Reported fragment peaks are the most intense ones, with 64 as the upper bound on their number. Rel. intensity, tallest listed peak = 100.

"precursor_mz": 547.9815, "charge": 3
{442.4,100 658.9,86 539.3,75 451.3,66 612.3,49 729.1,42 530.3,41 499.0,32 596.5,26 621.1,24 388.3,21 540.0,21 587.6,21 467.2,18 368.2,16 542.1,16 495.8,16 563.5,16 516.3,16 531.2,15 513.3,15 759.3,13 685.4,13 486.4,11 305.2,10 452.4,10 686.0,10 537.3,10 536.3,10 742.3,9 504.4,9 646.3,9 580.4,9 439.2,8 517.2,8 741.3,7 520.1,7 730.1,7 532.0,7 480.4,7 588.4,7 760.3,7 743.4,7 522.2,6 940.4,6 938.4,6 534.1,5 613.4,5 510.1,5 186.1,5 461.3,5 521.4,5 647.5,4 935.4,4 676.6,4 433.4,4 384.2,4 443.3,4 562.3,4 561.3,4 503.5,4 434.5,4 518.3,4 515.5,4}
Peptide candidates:
  NASEDEIK[TMTpro]K[TMTpro]: 0.99
Modified residues: a TMTpro tag on K8 and a TMTpro tag on K9
Elemental formula: C58[13C]14H122N14[15N]4O24
Theoretical neutral mass: 1640.9230 Da
Error: -0.2 ppm
Cleavages seen: 7 of 8
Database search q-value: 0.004
Source protein: DnaJ homolog subfamily C member 7 (DNAJC7, Q99615)
Organism: Homo sapiens
Observed mass: 1640.923 Da
Peaks accounted for: 186.1 b2; 384.2 b4-H2O; 442.4 y2(2+); 451.3 y1; 452.4 y1+i; 486.4 y7(3+); 499.0 y3(2+); 542.1 precursor-H2O(3+); 563.5 y4(2+); 596.5 b8(2+); 621.1 y5(2+); 646.3 b6; 685.4 y6(2+); 729.1 y7(2+); 741.3 b7-H2O; 759.3 b7; 760.3 b7+i

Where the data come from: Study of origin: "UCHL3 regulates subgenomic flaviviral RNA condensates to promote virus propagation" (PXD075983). In terms of species, the sample is from Homo sapiens. Sample conditions: strain: HEK293; material: streptavidin pulldown of cell lysate; extract: biotinylated proteins (BASU proximity labelling, streptavidin enrichment); mixed conditions: ZIKV sfRNA-BoxB or control RNA motif, Zika virus or mock infection. The protease used was trypsin. Spectra were recorded on Q Exactive HF using CID fragmentation. Fragments were measured at unit resolution, so match them within 0.5 m/z.